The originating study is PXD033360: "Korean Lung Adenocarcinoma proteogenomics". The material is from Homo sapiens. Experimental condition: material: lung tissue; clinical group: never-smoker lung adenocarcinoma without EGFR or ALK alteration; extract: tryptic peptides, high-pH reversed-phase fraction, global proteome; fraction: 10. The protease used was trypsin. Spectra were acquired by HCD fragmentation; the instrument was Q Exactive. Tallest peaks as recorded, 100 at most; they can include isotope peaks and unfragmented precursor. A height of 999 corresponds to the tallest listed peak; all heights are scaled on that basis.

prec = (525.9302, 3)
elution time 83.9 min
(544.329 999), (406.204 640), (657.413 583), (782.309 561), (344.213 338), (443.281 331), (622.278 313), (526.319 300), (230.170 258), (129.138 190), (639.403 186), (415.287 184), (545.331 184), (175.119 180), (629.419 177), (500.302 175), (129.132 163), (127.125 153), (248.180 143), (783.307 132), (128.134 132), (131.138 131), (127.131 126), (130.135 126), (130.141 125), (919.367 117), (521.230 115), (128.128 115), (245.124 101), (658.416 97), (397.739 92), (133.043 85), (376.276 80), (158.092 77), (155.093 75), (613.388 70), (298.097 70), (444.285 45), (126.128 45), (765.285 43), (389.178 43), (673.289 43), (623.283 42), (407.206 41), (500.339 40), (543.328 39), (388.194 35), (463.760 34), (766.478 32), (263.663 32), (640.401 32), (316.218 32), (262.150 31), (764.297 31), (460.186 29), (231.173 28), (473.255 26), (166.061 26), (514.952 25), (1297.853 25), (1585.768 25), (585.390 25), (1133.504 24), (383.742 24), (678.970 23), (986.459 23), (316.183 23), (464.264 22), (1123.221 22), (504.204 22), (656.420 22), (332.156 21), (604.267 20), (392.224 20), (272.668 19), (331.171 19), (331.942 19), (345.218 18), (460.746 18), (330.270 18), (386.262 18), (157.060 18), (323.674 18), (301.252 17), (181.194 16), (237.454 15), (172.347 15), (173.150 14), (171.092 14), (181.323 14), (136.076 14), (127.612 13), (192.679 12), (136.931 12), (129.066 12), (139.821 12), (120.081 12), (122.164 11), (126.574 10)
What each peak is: 126.13 (reporter), 127.13 (reporter), 127.13 (reporter), 128.13 (reporter), 128.13 (reporter), 129.13 (reporter), 129.14 (reporter), 130.14 (reporter), 130.14 (reporter), 131.14 (reporter), 133.04 (C(cam) immonium), 158.09 (y1-NH3), 175.12 (y1), 230.17 (cleaved tag), 231.17 (cleaved tag M+1), 245.12 (y2-NH3), 262.15 (y2), 298.10 (internal HC[+57.0215]), 316.22 (a1), 331.17 (y3-H2O), 332.16 (y3-NH3), 344.21 (b1), 345.22 (b1 M+1), 388.19 (y4-H2O), 389.18 (y4-NH3), 397.74 (b5++), 406.20 (y4), 407.21 (y4 M+1), 415.29 (a2), 443.28 (b2), 444.29 (b2 M+1), 460.19 (y8++), 504.20 (y5-NH3), 521.23 (y5), 544.33 (b3), 545.33 (b3 M+1), 604.27 (y6-H2O), 622.28 (y6), 623.28 (y6 M+1), 629.42 (a4), 639.40 (b4-H2O), 640.40 (b4-H2O M+1), 657.41 (b4), 658.42 (b4 M+1), 764.30 (y7-H2O), 765.29 (y7-NH3), 782.31 (y7), 783.31 (y7 M+1), 919.37 (y8), 1133.50 (y10)
Leading candidate: [+229.1629]-NVTLHC[+57.0215]TDGSSR [99%]
Modified residues: a TMT 6/10/11-plex tag on the N-terminus and carbamidomethylation on C6
Formula: C60[13C]4H107N20[15N]O23S
Monoisotopic mass: 1574.7674 Da
Precursor mass error: +0.9 ppm
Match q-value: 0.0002
From protein: Mucin-5AC (MUC5AC, P98088)
Observed mass: 1574.769 Da
Order not fixed by the main ion series: G9-S10